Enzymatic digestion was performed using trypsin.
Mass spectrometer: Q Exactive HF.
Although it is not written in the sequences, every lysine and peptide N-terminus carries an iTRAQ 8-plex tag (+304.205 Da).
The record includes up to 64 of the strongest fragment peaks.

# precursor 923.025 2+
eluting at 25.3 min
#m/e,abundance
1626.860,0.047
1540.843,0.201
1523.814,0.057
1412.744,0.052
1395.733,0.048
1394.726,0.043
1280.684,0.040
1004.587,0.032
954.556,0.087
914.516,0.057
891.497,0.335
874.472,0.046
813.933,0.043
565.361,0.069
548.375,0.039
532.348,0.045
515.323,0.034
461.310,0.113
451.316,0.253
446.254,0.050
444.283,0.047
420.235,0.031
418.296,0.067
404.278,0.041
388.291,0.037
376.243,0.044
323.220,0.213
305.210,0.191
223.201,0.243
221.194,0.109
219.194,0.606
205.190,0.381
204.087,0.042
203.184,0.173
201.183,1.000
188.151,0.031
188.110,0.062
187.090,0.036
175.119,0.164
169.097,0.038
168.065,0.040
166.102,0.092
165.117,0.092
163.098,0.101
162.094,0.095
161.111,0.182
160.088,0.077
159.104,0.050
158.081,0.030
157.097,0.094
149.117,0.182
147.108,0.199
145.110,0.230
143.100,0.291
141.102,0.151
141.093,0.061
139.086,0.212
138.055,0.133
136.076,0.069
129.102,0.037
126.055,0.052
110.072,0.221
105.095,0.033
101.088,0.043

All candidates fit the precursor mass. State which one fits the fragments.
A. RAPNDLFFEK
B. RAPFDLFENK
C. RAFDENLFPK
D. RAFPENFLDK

B - RAPFDLFENK. In terms of matched b and y ions, the counts are 4 for A, 10 for B, 5 for C and 4 for D.

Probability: 0.99
Peaks accounted for:
| m/z | ion |
|---|---|
| 891.50 | b5 |
| 451.32 | y1 |
| 305.21 | tag ion |
| 461.31 | b1 |
| 954.56 | y5 |
| 565.36 | y2 |
| 914.52 | precursor-NH3^2 |
| 446.25 | b5^2 |
| 1395.73 | b9 isotope |
| 874.47 | b5-NH3 |
| 532.35 | b2 |
| 1394.73 | b9 |
| 1280.68 | b8 |
| 515.32 | b2-NH3 |
| 1004.59 | b6 |